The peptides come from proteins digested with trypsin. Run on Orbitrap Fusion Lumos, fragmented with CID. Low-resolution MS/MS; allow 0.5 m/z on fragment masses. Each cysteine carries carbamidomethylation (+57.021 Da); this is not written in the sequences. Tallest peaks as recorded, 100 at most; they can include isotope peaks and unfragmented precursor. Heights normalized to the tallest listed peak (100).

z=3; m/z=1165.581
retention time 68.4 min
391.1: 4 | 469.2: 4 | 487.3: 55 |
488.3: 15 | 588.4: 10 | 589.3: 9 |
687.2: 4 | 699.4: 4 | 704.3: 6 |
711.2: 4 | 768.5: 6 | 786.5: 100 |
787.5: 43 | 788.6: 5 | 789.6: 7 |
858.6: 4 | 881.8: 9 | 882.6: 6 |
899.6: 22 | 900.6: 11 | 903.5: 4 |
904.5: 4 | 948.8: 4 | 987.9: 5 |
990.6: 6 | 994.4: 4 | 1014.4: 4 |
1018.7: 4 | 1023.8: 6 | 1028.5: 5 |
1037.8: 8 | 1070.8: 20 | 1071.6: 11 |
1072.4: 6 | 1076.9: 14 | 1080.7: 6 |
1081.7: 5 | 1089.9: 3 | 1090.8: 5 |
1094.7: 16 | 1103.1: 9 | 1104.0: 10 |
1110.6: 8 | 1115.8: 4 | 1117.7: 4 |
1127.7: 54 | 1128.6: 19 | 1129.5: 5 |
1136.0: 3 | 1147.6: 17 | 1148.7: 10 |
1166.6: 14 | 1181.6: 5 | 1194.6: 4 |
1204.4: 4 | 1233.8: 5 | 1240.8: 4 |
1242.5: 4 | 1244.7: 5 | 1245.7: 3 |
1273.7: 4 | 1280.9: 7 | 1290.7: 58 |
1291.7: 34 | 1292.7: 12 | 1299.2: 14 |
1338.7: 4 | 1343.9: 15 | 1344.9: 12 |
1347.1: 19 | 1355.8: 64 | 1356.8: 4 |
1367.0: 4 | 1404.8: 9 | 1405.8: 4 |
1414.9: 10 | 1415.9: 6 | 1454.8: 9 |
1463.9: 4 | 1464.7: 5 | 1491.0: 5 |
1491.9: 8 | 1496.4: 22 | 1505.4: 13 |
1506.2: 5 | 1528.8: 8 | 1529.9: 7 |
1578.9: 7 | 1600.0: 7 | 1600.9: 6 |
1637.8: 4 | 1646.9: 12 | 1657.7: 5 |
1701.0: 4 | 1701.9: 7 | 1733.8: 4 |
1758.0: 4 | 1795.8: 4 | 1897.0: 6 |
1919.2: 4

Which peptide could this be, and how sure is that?
LITQLFGDRAEVANATGCSSIYGGNLPTTPWGK - confident

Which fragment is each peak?
487.3: y4
488.3: y4+i
588.4: y5
768.5: y7-H2O
786.5: y7
787.5: y7+i
789.6: y15(2+)
899.6: y8
900.6: y8+i
1070.8: y10
1071.6: y10+i
1076.9: y21(2+)
1103.1: b21(2+)
1110.6: y11-NH3
1115.8: b10
1127.7: y11
1128.6: y11+i
1244.7: b11
1245.7: b11+i
1273.7: y12-NH3
1290.7: y12
1291.7: y12+i
1343.9: b12
1344.9: b12+i
1414.9: b13
1415.9: b13+i
1463.9: y28(2+)
1528.8: b14
1529.9: b14+i
1600.0: b15
1600.9: b15+i
1701.0: b16
1758.0: b17

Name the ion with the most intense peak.
You are looking at y7 at m/z 786.5, which corresponds to the last 7 residues (PTTPWGK), charge 1+.

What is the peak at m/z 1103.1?
You are looking at b21(2+) at m/z 1103.1, which corresponds to the first 21 residues (LITQLFGDRAEVANATGCSSI), charge 2+.

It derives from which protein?
Pyruvate-flavodoxin oxidoreductase (L860_08700, A0A9X5R0A4), residues 833 to 865; number of other genes with the same peptide: 1.

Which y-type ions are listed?
y4, y5, y7, y8, y10, y11, y12, y15, y21 and y28.